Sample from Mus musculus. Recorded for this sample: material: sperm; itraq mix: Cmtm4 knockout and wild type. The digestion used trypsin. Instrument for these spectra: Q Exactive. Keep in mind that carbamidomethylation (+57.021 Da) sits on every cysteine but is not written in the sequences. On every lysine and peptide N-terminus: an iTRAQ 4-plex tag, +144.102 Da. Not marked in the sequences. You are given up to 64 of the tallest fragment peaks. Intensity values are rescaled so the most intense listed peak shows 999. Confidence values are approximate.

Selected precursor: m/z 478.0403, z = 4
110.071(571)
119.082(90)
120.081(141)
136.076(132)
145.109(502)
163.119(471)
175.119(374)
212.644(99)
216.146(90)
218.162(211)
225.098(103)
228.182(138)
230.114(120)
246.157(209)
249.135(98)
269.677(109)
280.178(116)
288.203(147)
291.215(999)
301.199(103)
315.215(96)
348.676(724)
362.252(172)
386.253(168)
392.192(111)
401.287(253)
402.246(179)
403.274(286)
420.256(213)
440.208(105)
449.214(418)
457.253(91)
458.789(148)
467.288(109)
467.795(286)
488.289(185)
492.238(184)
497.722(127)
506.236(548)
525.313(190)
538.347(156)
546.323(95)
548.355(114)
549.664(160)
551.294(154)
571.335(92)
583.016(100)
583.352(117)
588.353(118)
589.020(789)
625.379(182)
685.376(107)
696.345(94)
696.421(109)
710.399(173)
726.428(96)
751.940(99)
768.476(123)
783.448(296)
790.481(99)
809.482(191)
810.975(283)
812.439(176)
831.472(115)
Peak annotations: y1 at 291.215, y2 at 420.256, y4++ at 403.274, y5++ at 467.795, y6++ at 525.313, y9++ at 768.476, b1 at 246.157, b4 at 588.353, b6++ at 488.289, y2-H2O at 402.246, y5-H2O++ at 458.789, b3-H2O at 457.253, a1 at 218.162, tag ion at 145.109
Call: TQTLKDELKEK
Confidence: 99%
Formula: C73[13C]12H149N19[15N]4O25 | Theoretical neutral mass: 1908.1379 Da | Bonds covered: 8 of 10 | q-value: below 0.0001 | Source protein: Prostaglandin-H2 D-isomerase (Ptgds, O09114) | Taxon: Mus musculus | Observed mass: 1908.132 Da | Order not shown by the fragments: T3-L4, L8-K9